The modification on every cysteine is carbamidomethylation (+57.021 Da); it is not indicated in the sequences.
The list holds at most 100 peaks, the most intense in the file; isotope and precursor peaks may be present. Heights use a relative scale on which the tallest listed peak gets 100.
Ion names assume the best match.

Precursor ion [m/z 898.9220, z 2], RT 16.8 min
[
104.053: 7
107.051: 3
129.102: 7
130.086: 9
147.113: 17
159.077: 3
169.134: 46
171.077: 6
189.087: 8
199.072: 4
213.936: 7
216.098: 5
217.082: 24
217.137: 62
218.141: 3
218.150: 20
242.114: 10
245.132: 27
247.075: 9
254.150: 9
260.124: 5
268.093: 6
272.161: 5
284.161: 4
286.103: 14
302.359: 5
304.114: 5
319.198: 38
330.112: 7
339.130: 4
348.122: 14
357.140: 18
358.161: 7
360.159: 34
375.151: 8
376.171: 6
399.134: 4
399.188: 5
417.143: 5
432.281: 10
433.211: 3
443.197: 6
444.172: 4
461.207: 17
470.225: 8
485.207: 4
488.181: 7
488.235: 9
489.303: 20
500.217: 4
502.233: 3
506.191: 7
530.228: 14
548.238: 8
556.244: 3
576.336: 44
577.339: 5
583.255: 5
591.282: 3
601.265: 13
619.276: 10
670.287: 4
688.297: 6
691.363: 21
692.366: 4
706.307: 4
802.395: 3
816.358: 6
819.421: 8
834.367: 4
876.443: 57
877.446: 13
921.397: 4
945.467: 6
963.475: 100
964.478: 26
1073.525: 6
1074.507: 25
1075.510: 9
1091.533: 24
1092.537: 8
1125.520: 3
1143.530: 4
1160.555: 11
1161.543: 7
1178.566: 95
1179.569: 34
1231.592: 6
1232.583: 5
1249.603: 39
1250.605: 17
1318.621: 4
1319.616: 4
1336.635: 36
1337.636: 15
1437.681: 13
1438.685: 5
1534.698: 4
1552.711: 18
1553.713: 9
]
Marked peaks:
| m/z | ion |
|---|---|
| 104.053 | Imm-M |
| 129.102 | y1-H2O |
| 130.086 | y1-NH3 |
| 147.113 | y1 |
| 159.077 | internal SA |
| 171.077 | internal TS-H2O |
| 189.087 | internal TS |
| 199.072 | internal DT-H2O |
| 216.098 | internal SQ |
| 217.082 | internal DT |
| 217.137 | a2 |
| 218.141 | a2 M+1 |
| 218.150 | y2 |
| 242.114 | internal TSA-H2O |
| 245.132 | b2 |
| 247.075 | internal MD |
| 254.150 | internal GLT-H2O |
| 260.124 | internal TSA |
| 272.161 | internal GLT |
| 286.103 | internal DTS-H2O |
| 304.114 | internal DTS |
| 319.198 | y3 |
| 330.112 | internal MDT-H2O |
| 348.122 | internal MDT |
| 360.159 | b3 |
| 375.151 | internal DTSA |
| 432.281 | y4 |
| 433.211 | a4 |
| 443.197 | b4-H2O |
| 461.207 | b4 |
| 489.303 | y5 |
| 530.228 | b5-H2O |
| 548.238 | b5 |
| 576.336 | y6 |
| 577.339 | y6 M+1 |
| 591.282 | a6 |
| 601.265 | b6-H2O |
| 619.276 | b6 |
| 688.297 | b7-H2O |
| 691.363 | y7 |
| 692.366 | y7 M+1 |
| 706.307 | b7 |
| 802.395 | y8-NH3 |
| 816.358 | b8-H2O |
| 819.421 | y8 |
| 834.367 | b8 |
| 876.443 | y9 |
| 877.446 | y9 M+1 |
| 921.397 | b9 |
| 945.467 | y10-H2O |
| 963.475 | y10 |
| 964.478 | y10 M+1 |
| 1073.525 | y11-H2O |
| 1074.507 | y11-NH3 |
| 1075.510 | y11-NH3 M+1 |
| 1091.533 | y11 |
| 1092.537 | y11 M+1 |
| 1160.555 | y12-H2O |
| 1161.543 | y12-NH3 |
| 1178.566 | y12 |
| 1179.569 | y12 M+1 |
| 1231.592 | y13-H2O |
| 1249.603 | y13 |
| 1250.605 | y13 M+1 |
| 1318.621 | y14-H2O |
| 1319.616 | y14-H2O M+1 |
| 1336.635 | y14 |
| 1337.636 | y14 M+1 |
| 1437.681 | y15 |
| 1438.685 | y15 M+1 |
| 1534.698 | y16-H2O |
| 1552.711 | y16 |
| 1553.713 | y16 M+1 |
Sequence: LMDTSASQSGQDSGLTAK (99%)
Modifications: none
Chemical formula: C71H121N21O31S
Theoretical neutral mass: 1795.8258 Da
Backbone bonds with an ion: 16 of 17
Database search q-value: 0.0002
Source protein: IcmX (IcmY) (icmX, Q5ZS30)
Precursor neutral mass: 1795.829 Da
Order not fixed by the main ion series: L1-M2

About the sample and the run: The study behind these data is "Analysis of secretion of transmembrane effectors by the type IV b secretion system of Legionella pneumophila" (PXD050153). This one is from Legionella pneumophila. Digestion of the proteins employed trypsin. Instrument = Q Exactive; fragmentation = HCD.